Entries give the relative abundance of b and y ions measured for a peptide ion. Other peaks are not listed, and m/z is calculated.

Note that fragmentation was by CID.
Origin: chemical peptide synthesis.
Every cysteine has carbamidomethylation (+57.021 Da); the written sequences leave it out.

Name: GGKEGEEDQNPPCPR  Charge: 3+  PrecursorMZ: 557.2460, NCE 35
mass=175.119;height=0.01 y1+
mass=215.108;height=0.01 b5++
mass=243.145;height=0.03 b3+
mass=265.131;height=0.05 y4++
mass=272.172;height=0.07 y2+
mass=279.630;height=0.01 b6++
mass=313.658;height=0.82 y5++
mass=344.151;height=0.01 b7++
mass=370.679;height=0.14 y6++
mass=372.188;height=0.02 b4+
mass=401.664;height=0.04 b8++
mass=429.209;height=0.02 b5+
mass=432.202;height=0.04 y3+
mass=434.708;height=0.06 y7++
mass=465.694;height=0.11 b9++
mass=492.222;height=0.07 y8++
mass=522.715;height=0.35 b10++
mass=529.255;height=0.41 y4+
mass=556.743;height=0.01 y9++
mass=558.252;height=0.01 b6+
mass=571.241;height=0.06 b11++
mass=619.768;height=0.01 b12++
mass=621.264;height=0.01 y10++
mass=626.308;height=1.00 y5+
mass=649.775;height=0.01 y11++
mass=687.294;height=0.04 b7+
mass=699.783;height=0.04 b13++
mass=714.296;height=0.03 y12++
mass=740.351;height=0.15 y6+
mass=748.310;height=0.01 b14++
mass=778.344;height=0.01 y13++
mass=802.321;height=0.10 b8+
mass=806.855;height=0.01 y14++
mass=868.409;height=0.01 y7+
mass=930.380;height=0.09 b9+
mass=983.436;height=0.01 y8+
mass=1044.423;height=0.19 b10+
mass=1112.479;height=0.01 y9+

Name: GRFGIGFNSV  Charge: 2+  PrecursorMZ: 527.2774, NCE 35
mass=205.118;height=0.14 y2+
mass=214.130;height=0.06 b2+
mass=266.156;height=0.01 b5++
mass=294.666;height=0.01 b6++
mass=319.161;height=0.15 y3+
mass=361.198;height=0.04 b3+
mass=368.200;height=0.02 b7++
mass=418.220;height=0.09 b4+
mass=466.230;height=0.04 y4+
mass=468.738;height=1.00 b9++
mass=498.767;height=0.01 y9++
mass=523.251;height=0.01 y5+
mass=531.304;height=0.46 b5+
mass=588.325;height=0.17 b6+
mass=636.335;height=0.04 y6+
mass=693.357;height=0.02 y7+
mass=735.394;height=0.48 b7+
mass=840.425;height=0.10 y8+
mass=849.437;height=0.33 b8+
mass=936.469;height=0.08 b9+
mass=996.526;height=0.01 y9+

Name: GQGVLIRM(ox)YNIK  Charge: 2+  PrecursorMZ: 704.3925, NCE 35
mass=243.109;height=0.12 b3+
mass=260.197;height=0.13 y2+
mass=342.177;height=0.12 b4+
mass=374.240;height=0.23 y3+
mass=420.723;height=0.03 y6++
mass=455.261;height=0.10 b5+
mass=477.266;height=0.04 y7++
mass=517.776;height=0.11 b9++
mass=533.807;height=0.34 y8++
mass=537.303;height=0.14 y4+
mass=568.345;height=0.13 b6+
mass=574.798;height=0.28 b10++
mass=583.342;height=0.07 y9++
mass=611.852;height=0.46 y10++
mass=631.340;height=0.44 b11++
mass=675.882;height=0.14 y11++
mass=684.339;height=0.17 y5+
mass=724.446;height=0.20 b7+
mass=840.440;height=0.40 y6+
mass=871.482;height=0.19 b8+
mass=953.524;height=0.32 y7+
mass=1034.545;height=0.34 b9+
mass=1066.608;height=0.47 y8+
mass=1148.588;height=0.81 b10+
mass=1165.676;height=0.04 y9+
mass=1222.698;height=0.17 y10+
mass=1261.672;height=1.00 b11+

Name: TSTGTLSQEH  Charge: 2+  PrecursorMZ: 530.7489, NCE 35
mass=156.077;height=0.02 y1+
mass=189.087;height=0.14 b2+
mass=285.119;height=0.04 y2+
mass=290.135;height=0.02 b3+
mass=347.156;height=0.03 b4+
mass=357.674;height=0.01 y6++
mass=386.185;height=0.01 y7++
mass=413.178;height=0.13 y3+
mass=436.709;height=0.70 y8++
mass=448.204;height=0.07 b5+
mass=480.225;height=0.10 y9++
mass=500.210;height=1.00 y4+
mass=561.288;height=0.14 b6+
mass=613.294;height=0.43 y5+
mass=648.320;height=0.03 b7+
mass=714.342;height=0.20 y6+
mass=771.363;height=0.55 y7+
mass=776.378;height=0.03 b8+
mass=872.411;height=0.59 y8+
mass=905.421;height=0.04 b9+
mass=959.443;height=0.01 y9+